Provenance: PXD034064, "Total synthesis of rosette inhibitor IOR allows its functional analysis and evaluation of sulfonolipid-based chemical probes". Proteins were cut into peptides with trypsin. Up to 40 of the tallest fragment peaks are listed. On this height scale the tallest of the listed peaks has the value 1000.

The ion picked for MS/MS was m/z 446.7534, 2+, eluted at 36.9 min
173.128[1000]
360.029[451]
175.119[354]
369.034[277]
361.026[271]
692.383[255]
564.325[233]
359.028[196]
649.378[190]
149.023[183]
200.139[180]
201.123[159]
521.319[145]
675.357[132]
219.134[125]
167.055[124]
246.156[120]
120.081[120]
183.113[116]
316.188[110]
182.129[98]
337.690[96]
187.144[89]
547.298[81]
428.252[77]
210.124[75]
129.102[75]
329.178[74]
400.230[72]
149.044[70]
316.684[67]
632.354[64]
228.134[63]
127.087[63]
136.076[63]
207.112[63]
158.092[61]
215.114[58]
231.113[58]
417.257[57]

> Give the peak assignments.
y1 = 175.119, y2 = 246.156, y3 = 417.257, y4 = 564.325, y5 = 692.383, b2 = 201.123, y1-NH3 = 158.092, y3-NH3 = 400.230, y4-NH3 = 547.298, y5-NH3 = 675.357, b2-H2O = 183.113, a2 = 173.128, imm F = 120.081

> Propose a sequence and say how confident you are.
SLQFK[Carbamyl]AR
Chance of being right: 90%